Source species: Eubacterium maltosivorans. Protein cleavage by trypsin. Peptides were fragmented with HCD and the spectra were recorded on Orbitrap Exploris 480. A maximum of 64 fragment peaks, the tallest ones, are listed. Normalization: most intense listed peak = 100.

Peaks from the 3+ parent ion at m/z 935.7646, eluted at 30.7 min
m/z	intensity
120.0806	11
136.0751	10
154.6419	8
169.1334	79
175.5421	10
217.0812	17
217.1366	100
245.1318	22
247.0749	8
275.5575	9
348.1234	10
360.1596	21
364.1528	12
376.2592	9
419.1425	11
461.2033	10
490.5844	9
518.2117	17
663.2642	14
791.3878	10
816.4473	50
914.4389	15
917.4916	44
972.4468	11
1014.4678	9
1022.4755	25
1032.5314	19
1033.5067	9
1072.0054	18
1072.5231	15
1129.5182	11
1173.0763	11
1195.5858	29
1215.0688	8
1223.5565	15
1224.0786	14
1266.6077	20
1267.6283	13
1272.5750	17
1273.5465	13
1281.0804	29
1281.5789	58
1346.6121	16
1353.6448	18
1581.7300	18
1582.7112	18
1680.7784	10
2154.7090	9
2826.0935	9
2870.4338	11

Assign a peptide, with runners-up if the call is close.
LMDTSDVTDFVNNSAYDTPDLDKTK, probability 0.99

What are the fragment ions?
m/z 120.08: imm F
m/z 136.08: imm Y
m/z 217.08: int. DT
m/z 217.14: a2
m/z 245.13: b2
m/z 247.07: int. MD
m/z 348.12: int. MDT
m/z 360.16: b3
m/z 376.26: y3
m/z 419.14: int. DTSD
m/z 461.20: b4
m/z 663.26: b6
m/z 791.39: y14^2
m/z 816.45: y7
m/z 914.44: y16^2
m/z 917.49: y8
m/z 1022.48: y18^2
m/z 1032.53: y9
m/z 1072.01: y19^2
m/z 1129.52: y20^2
m/z 1195.59: y10
m/z 1215.07: y22-17^2
m/z 1223.56: y22^2
m/z 1266.61: y11
m/z 1272.58: y23-17^2
m/z 1281.08: y23^2
m/z 1281.58: y23^2+i
m/z 1346.61: y24^2
m/z 1353.64: y12
m/z 1581.73: y14
m/z 1680.78: y15

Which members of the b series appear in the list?
b2, b3, b4 and b6.